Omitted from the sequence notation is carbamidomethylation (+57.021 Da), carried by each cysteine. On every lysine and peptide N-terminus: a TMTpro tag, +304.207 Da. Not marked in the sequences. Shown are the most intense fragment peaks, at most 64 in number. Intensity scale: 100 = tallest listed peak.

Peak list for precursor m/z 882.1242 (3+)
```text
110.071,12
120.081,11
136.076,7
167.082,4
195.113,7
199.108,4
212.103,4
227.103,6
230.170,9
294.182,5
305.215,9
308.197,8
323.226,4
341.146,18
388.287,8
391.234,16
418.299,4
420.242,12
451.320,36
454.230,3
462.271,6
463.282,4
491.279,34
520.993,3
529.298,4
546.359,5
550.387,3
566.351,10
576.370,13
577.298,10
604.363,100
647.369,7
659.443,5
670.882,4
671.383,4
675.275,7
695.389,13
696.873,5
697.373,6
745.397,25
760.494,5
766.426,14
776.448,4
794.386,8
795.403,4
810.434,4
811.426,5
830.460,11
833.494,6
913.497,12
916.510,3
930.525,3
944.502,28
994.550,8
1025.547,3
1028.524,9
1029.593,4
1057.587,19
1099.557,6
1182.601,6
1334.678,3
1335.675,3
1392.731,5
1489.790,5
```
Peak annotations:
451.320,y1
566.351,y2
695.389,y3
766.426,y4
913.497,y5
1028.524,y6
1099.557,y7
794.386,y11++
420.242,b1
491.279,b2
604.363,b3
830.460,b5
944.502,b6
1057.587,b7
1182.601,y8-H3PO4
1392.731,y10-H3PO4
696.873,y10-H3PO4++
1489.790,y11-H3PO4
745.397,y11-H3PO4++
463.282,a2
576.370,a3
916.510,a6
1029.593,a7
195.113,int PP
199.108,int PE-CO
227.103,int PE
308.197,int LPP
341.146,int PEN
454.230,int IPEN
675.275,int PPLT[Phospho]AD
120.081,immonium F
305.215,whole tag
697.373,y10-H3PO4++ isotope
Hits:
- DAIPENLPPLT[Phospho]ADFAEDK [0.90]
Mods: phosphorylation on T11 | Share of listed intensity explained: 73% | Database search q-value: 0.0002 | Organism: Bos taurus | Observed mass: 2643.351 Da

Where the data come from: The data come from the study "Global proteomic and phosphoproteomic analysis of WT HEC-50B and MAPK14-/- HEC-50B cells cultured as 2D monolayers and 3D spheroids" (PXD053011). Sample species: Homo sapiens. Recorded for this sample: strain: HEC-50B; material: cells; time: 12 days culture; extract: phosphopeptides (Fe-NTA enrichment); mixed conditions: wild type and MAPK14 knockout, 2D monolayer and 3D spheroid; fraction: 4. enzyme=trypsin. For these measurements the instrument was Orbitrap Exploris 480 and fragmentation was done by HCD.